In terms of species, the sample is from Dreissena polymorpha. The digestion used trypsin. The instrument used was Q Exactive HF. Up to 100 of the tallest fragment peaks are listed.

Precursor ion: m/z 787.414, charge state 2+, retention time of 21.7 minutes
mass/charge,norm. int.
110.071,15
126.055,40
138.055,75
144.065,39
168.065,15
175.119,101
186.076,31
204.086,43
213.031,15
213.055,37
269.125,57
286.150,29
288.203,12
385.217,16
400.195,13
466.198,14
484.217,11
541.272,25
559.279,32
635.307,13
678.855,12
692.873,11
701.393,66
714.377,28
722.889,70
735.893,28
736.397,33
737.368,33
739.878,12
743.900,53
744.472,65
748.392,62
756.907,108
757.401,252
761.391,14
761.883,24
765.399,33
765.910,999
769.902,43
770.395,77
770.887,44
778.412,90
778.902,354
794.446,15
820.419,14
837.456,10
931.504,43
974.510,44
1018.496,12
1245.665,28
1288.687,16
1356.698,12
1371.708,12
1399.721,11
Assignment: ERNTVHTYK[Carbamyl]NLR, very likely
Modified residues: carbamylation on K9
Elemental formula: C66H108N24O21
Calculated mass: 1572.8121 Da
Share of listed intensity explained: 29%
Cleavages seen: 8 of 11
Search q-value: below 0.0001
Protein's organism: Dreissena polymorpha
Precursor neutral mass: 1572.813 Da
Peak identities:
175.119 y1 +R
288.203 y2 +L
736.397 y5 +YK[Carbamyl]N
837.456 y6 +T
974.510 y7 +H
1288.687 y10 +NTV
722.889 y11 2+ +R
286.150 b2 +ER
400.195 b3 +N
737.368 b6 +TVH
1399.721 b11
385.217 y3-NH3
714.377 y11-NH3 2+
269.125 b2-NH3
484.217 b4-NH3
635.307 b10-NH3 2+
1371.708 a11
778.412 p-H2O 2+
778.902 p-NH3 2+
110.071 Imm-H